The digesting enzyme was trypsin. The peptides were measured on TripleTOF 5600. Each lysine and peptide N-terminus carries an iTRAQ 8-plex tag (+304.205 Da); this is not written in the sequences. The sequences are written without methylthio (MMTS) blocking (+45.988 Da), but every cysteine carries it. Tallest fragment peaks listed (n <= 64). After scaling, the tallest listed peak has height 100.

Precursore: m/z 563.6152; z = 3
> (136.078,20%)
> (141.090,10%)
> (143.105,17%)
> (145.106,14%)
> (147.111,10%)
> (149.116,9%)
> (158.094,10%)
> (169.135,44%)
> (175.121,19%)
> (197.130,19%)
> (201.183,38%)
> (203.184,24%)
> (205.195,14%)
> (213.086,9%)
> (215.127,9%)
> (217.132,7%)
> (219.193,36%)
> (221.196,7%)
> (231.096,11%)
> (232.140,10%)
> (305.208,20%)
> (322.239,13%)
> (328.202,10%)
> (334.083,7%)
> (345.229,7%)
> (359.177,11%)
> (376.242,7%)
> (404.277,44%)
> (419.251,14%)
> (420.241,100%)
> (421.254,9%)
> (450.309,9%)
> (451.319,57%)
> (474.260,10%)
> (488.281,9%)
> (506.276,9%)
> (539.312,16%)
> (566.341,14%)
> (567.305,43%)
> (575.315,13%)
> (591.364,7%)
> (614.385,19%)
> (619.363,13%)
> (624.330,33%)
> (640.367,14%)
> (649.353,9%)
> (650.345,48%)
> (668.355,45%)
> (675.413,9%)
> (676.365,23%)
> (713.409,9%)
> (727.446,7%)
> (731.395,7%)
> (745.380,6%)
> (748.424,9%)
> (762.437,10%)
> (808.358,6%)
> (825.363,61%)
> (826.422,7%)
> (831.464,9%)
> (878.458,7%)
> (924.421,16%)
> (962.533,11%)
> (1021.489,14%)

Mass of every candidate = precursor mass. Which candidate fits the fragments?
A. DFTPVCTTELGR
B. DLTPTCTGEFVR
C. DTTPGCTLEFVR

A, i.e. DFTPVCTTELGR. Match counts for b and y ions: 12 for A, 3 for B and 3 for C.

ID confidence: 0.99
Annotated peaks:
b1 420.24
y7 825.36
b3-H2O 650.35
b3 668.36
b2 567.31
y6 676.37
y1 175.12
a2 539.31
y8 924.42
y9 1021.49
a3 640.37
y5 575.32
y1-NH3 158.09
y2 232.14
y4 474.26
y3-NH3 328.20
y3 345.23